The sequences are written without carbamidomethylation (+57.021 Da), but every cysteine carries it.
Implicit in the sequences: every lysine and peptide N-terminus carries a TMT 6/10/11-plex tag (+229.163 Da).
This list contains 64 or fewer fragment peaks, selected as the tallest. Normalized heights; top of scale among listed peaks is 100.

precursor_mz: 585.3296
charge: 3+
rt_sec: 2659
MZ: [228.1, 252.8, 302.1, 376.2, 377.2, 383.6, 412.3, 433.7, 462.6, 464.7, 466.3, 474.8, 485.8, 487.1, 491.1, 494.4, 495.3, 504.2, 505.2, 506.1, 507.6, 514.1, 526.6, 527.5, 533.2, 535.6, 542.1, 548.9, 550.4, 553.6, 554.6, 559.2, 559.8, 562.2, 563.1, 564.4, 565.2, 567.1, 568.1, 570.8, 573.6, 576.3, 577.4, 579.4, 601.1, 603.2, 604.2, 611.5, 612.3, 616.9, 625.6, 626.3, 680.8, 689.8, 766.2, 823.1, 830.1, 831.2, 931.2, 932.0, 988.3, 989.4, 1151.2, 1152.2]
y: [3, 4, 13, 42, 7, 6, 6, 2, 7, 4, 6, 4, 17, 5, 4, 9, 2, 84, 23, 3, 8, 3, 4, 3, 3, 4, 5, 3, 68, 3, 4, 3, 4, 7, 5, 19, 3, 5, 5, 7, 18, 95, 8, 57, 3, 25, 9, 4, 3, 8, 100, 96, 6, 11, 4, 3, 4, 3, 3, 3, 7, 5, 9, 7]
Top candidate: ELETQTGYVQK (confidence 99%)
PTMs: only the fixed ones
Precursor error: +0.3 ppm
Share of listed intensity explained: 61%
Backbone bonds with an ion: 8 of 10
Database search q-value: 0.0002
Source protein: Janus kinase and microtubule interacting protein 2 (Jakmip2, D3YXK0)
Location: 226-236
Marked peaks:
302.1 y3++
376.2 y1
377.2 y1 M+1
412.3 y5++
462.6 y6++
485.8 b7-H2O++
487.1 y2-NH3
494.4 b7++
504.2 y2
505.2 y2 M+1
526.6 y7++
576.3 b8++
579.4 prec-H2O+++
601.1 b3
603.2 y3
604.2 y3 M+1
625.6 b9++
689.8 b10++
766.2 y4
931.2 b6
988.3 b7
989.4 b7 M+1
1151.2 b8
1152.2 b8 M+1

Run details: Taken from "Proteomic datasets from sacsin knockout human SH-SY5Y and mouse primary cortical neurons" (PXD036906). Sample species: Mus musculus. Enzymatic digestion was performed using trypsin. Fragmentation was done with CID. MS2 resolution: low (0.5 m/z tolerance).